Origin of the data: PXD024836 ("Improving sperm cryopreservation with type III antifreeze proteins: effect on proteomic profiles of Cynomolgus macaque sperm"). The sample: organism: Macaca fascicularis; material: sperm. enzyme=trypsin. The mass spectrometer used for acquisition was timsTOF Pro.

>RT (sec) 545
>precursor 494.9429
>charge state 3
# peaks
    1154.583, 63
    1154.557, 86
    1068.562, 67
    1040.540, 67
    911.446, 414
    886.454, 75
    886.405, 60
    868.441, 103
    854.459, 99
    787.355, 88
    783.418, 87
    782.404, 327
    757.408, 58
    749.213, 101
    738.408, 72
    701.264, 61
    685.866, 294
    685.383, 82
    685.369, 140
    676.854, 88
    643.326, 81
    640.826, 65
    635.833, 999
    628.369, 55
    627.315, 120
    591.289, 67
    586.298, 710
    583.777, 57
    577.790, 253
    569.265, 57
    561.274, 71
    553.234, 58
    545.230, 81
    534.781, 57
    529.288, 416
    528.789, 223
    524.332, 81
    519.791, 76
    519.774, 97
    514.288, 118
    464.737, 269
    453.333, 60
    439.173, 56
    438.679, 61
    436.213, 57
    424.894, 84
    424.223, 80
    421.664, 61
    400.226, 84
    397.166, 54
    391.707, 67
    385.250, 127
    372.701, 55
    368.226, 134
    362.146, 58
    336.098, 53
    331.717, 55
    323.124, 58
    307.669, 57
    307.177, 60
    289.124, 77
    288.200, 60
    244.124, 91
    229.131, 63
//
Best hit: LVVDKEEERPLR
Chance of being right: 0.99
Chemical formula: C64H111N19O21
Calculated mass: 1481.8202 Da
Share of listed intensity explained: 55%
Cleavages seen: 8 of 11
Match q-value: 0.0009
Explained peaks:
y2	288.200
y3	385.250
y6++	400.226
y7++	464.737
y8++	528.789
y9++	586.298
y10++	635.833
y10+++	424.223
y11++	685.369
y3-NH3	368.226
y4-NH3	524.332
y6-NH3	782.404
y6-NH3++	391.707
y7-NH3	911.446
y8-H2O++	519.791
y9-NH3	1154.583
y9-NH3++	577.790
y10-NH3++	627.315
y11-NH3++	676.854
int DK	244.124